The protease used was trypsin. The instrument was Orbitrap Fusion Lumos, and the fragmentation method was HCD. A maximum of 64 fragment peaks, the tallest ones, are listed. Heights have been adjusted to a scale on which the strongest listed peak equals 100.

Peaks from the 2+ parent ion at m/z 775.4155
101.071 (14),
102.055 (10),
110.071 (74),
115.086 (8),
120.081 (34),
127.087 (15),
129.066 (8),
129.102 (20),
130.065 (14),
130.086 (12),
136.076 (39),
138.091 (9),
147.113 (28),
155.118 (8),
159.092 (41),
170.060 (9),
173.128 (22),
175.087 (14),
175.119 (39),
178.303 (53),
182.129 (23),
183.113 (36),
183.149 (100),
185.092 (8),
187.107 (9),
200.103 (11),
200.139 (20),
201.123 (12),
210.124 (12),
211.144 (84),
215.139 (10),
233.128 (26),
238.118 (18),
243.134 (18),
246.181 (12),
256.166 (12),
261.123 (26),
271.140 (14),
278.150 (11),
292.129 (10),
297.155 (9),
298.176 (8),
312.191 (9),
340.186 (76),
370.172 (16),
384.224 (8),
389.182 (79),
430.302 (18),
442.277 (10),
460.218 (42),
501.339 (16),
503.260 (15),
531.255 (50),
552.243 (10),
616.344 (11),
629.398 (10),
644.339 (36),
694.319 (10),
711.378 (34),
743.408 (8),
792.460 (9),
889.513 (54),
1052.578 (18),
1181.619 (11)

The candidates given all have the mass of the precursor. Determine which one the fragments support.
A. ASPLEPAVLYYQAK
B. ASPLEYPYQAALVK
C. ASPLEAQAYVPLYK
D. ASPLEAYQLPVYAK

ASPLEYPYQAALVK, choice B. For the b and y ions, the match counts are 3 for A, 9 for B, 3 for C and 3 for D.

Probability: 99%
Peaks accounted for:
  101.07 imm. Q
  102.06 imm. E
  129.10 y1-H2O
  130.09 y1-NH3
  136.08 imm. Y
  147.11 y1
  238.12 b3-H2O
  246.18 y2
  430.30 y4
  501.34 y5
  629.40 y6
  792.46 y7
  889.51 y8
  1052.58 y9
  1181.62 y10